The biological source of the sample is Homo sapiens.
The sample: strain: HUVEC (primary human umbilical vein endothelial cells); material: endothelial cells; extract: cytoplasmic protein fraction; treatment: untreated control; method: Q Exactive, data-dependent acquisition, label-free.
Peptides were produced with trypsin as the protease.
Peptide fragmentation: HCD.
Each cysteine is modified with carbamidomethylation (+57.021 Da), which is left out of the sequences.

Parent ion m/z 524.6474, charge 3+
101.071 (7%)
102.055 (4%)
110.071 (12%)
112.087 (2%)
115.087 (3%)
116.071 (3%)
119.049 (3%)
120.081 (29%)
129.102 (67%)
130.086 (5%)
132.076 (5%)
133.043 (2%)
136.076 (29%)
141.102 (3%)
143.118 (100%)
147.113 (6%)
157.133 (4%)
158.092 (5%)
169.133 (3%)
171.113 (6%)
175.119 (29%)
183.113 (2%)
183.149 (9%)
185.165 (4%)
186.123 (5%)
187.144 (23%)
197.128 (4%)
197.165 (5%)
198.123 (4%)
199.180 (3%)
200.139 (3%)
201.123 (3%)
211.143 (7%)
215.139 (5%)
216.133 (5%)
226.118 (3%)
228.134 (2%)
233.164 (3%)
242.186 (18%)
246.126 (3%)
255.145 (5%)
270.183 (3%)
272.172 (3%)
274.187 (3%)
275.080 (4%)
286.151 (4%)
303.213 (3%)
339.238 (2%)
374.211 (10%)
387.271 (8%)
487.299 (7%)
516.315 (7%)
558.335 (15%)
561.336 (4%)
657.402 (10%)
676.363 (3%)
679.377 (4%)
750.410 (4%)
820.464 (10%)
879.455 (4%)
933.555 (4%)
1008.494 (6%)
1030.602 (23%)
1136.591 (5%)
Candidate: [Carbamyl]-IVGTKPLYVALAQR
Confidence in the match: 99%
Chemical formula: C72H122N20O19; Cleavages seen: 8 of 13; Stretches of unproven order: I1-K5, A12-Q13
Annotation:
101.07  Imm-Q
112.09  Imm-R-NH3
129.10  a1+
136.08  Imm-Y
158.09  y1-NH3+
175.12  y1+
286.15  y2-NH3+
339.24  internal KPL
374.21  y3+
487.30  y4+
558.34  y5+
657.40  y6+
820.46  y7+
933.56  y8+
1030.60  y9+
Another precursor seems to contribute: GLTLNCLGKKEEAYELVR [z=4] - b2+ 171.11, y2+ 274.19, y3+ 387.27, y4+ 516.32, y5+ 679.38, y6+ 750.41, y7+ 879.46, y8+ 1008.49, y9+ 1136.59